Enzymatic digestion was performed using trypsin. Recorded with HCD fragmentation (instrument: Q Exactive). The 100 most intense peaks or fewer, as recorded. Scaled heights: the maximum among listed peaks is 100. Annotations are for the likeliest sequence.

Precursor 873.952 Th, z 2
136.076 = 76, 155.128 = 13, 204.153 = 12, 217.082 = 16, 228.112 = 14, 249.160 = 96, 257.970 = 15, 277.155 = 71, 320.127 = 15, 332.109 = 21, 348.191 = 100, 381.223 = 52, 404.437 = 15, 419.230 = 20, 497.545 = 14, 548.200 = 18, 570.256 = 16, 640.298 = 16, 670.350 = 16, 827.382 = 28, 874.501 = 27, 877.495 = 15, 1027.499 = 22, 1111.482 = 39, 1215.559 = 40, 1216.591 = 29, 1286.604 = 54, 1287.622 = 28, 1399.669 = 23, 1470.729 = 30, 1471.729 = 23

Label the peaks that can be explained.
155.128 y1 | 381.223 y3 | 827.382 y7 | 1027.499 y9 | 1215.559 y11 | 1286.604 y12 | 1470.729 y14 | 277.155 b2 | 348.191 b3 | 249.160 a2 | 217.082 internal TD | 136.076 imm. Y | 1471.729 y14 M+1

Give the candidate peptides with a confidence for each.
YIAIASTTVETTDPEK[Label:13C(6)15N(2)] (0.99)